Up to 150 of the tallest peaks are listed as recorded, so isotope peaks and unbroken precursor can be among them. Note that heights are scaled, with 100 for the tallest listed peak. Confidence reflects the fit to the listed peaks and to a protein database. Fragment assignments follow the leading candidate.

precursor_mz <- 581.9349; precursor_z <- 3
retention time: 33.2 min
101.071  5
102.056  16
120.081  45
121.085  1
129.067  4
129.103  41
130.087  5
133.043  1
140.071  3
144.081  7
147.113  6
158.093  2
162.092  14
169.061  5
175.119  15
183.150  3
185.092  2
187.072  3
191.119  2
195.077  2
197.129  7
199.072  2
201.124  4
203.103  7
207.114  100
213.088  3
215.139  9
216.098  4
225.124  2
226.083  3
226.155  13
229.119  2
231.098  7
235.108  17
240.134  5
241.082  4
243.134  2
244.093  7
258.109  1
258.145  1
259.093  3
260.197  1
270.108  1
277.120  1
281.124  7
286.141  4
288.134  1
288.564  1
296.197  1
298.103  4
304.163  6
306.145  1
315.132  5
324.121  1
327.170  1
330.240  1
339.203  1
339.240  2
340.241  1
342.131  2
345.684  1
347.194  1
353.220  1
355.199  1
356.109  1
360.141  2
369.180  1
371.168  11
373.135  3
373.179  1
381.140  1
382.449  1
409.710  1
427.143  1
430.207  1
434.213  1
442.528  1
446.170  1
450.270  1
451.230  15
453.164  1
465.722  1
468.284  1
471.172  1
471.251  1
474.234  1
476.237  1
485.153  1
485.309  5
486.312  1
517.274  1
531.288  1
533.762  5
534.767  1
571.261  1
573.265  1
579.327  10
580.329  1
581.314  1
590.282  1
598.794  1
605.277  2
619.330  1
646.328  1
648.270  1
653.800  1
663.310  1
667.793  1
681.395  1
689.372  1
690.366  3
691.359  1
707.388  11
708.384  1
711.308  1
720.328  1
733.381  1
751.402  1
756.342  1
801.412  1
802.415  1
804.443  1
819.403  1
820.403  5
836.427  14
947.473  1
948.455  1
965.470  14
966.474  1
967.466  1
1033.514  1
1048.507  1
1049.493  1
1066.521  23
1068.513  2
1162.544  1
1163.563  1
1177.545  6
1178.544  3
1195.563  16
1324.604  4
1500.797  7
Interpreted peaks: 175.119 [y1] | 304.163 [y2] | 451.230 [y3] | 579.327 [y4] | 707.388 [y5] | 836.427 [y6] | 965.470 [y7] | 1066.521 [y8] | 533.762 [y8²⁺] | 1195.563 [y9] | 1324.604 [y10] | 235.108 [b2] | 306.145 [b3] | 158.093 [y1-NH3] | 689.372 [y5-H2O] | 345.684 [y5-NH3²⁺] | 819.403 [y6-NH3] | 409.710 [y6-H2O²⁺] | 474.234 [y7-H2O²⁺] | 1048.507 [y8-H2O] | 1049.493 [y8-NH3] | 1177.545 [y9-H2O] | 653.800 [y10-H2O²⁺] | 711.308 [y11-NH3²⁺] | 288.134 [b3-H2O] | 207.114 [a2] | 203.103 [int. ET-CO] | 213.088 [int. ET-H2O] | 216.098 [int. NE-CO] | 226.083 [int. NE-H2O] | 231.098 [int. ET] | 241.082 [int. EE-H2O] | 244.093 [int. NE] | 258.109 [int. EQ] | 259.093 [int. EE] | 277.120 [int. FE] | 315.132 [int. ANE] | 342.131 [int. EET-H2O] | 360.141 [int. EET] | 373.135 [int. NEE] | 101.071 [Q immonium] | 102.056 [E immonium] | 120.081 [F immonium] | 121.085 [F immonium M+1] | 580.329 [y4 M+1] | 966.474 [y7 M+1] | 1178.544 [y9-H2O M+1]
Suggested sequence: SFANEETEEQKFER
Chance of being right: 0.99
Mods: none | Calculated mass: 1742.7748 Da | Backbone bonds with an ion: 12 of 13 | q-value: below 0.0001 | Precursor neutral mass: 1742.783 Da
Probably mixed in: ELVEGAPKPLKENVSKEEAEK [z=4] - 147.113 [y1] | 243.134 [b2] | 347.194 [y3] | 476.237 [y4] | 605.277 [y5] | 820.403 [y7] | 1033.514 [y9] | 1500.797 [y13]

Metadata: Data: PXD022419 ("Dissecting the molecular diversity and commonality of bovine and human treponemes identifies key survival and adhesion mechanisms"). Recorded for this sample: material: cell pellet. Digestion was done with trypsin. Acquired on Q Exactive.